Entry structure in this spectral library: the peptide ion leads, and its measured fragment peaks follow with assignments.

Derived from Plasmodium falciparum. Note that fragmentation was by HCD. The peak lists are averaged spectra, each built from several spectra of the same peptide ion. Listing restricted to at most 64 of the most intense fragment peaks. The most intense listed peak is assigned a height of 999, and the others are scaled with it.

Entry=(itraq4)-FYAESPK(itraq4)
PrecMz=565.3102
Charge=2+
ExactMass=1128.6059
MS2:
136.076   65 "immonium Y"
145.109   571 "intact tag"
228.183   45
246.193   13
264.183   98 "a(1)"
291.215   368 "y(1)"
292.178   254 "b(1)"
301.200   28
370.258   39 "y(2)-18"
388.268   999 "y(2)"
427.248   25 "a(2)"
455.242   93 "b(2)"
457.290   64 "y(3)-18"
475.301   324 "y(3)"
498.284   31 "a(3)"
526.280   125 "b(3)"
556.307   47 "precursor-18^2"
586.333   88 "y(4)-18"
604.344   112 "y(4)"
627.328   22 "a(4)"
655.322   116 "b(4)"
675.381   211 "y(5)"
724.344   30 "b(5)-18"
742.354   57 "b(5)"
820.436   20 "y(6)-18"
838.445   238 "y(6)"
967.502   32
984.513   20
985.513   278
//
Reliability: 99%

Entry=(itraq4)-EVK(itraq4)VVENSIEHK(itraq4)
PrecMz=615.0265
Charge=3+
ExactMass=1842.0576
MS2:
110.071   337 "immonium H"
129.102   172
136.076   257
145.109   449 "intact tag"
175.119   813
212.103   275
214.641   218 "y(2)^2"
228.182   233
229.082   578
274.153   184 "b(1)"
286.104   859
291.216   863 "y(1)"
301.200   165
323.213   277 "b(3)^2"
327.130   261
372.746   314 "b(4)^2"
392.743   446
393.244   487
415.273   323
422.282   351 "b(5)^2"
428.273   638 "y(2)"
439.268   159
441.270   222
443.225   273
456.293   734
471.814   192
486.805   318 "b(6)^2"
498.294   216
498.794   281
500.326   591
539.306   249 "y(3)-18"
543.824   452 "b(7)^2"
547.295   222
547.794   234
555.352   269
555.808   567
555.847   694
556.304   755
557.315   472 "y(3)"
564.356   999
578.337   297 "b(8)-18^2"
587.339   498 "b(8)^2"
593.856   805
605.358   329
605.854   520
606.353   535
609.022   237 "precursor-18^3"
609.354   405 "precursor-17^3"
627.443   168
655.442   286
728.492   252
772.437   190
784.481   890
786.496   179
829.539   943
849.990   256
850.491   353
871.476   157 "y(6)"
996.585   218
999.646   698
1042.598   209
1083.624   306
1085.616   391
1111.615   168
//
Reliability: 99%

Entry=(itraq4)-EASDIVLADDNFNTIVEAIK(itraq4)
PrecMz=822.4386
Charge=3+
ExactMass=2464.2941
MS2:
110.071   153
129.102   68
136.076   148
145.108   113 "intact tag"
157.134   37 "int LA-28"
169.134   31
175.119   57
183.149   56
185.129   45 "int LA"
185.165   51 "int IV-28"
187.071   37 "int AD"
187.144   46 "int TI-28"
197.129   41 "int TI-18"
198.087   49 "int NT-18"
201.124   52 "int DI-28"
211.144   47
213.160   48 "int IV"
215.139   72 "int TI"
216.098   97 "int NT"
228.182   42
229.118   84 "int DI"
230.077   46 "int DN"
234.124   35 "int NF-28"
262.119   58 "int NF"
274.152   75 "b(1)"
291.215   954 "y(1)"
300.155   99 "int LAD"
311.172   33
345.104   44 "int DDN"
345.156   33
345.189   44 "b(2)"
380.204   58
404.299   377 "y(2)"
415.183   37 "int LADD"
416.141   35 "int ADDN"
432.221   53 "b(3)"
436.746   60
475.336   404 "y(3)"
492.173   31 "int DDNF"
529.235   63 "b(4)-18"
546.248   34
547.249   999 "b(4)"
563.210   51
586.369   114 "y(4)-18"
604.380   392 "y(4)"
632.338   64 "a(5)"
658.330   39
659.334   39
660.333   859 "b(5)"
703.448   568 "y(5)"
717.848   93
731.408   41 "a(6)"
758.403   39
759.401   891 "b(6)"
816.532   158 "y(6)"
816.885   47
872.486   284 "b(7)"
917.580   94 "y(7)"
943.523   111 "b(8)"
1014.601   34 "y(8)-17"
1031.622   107 "y(8)"
1058.551   39 "b(9)"
1173.575   37 "b(10)"
1287.618   38 "b(11)"
//
Reliability: 99%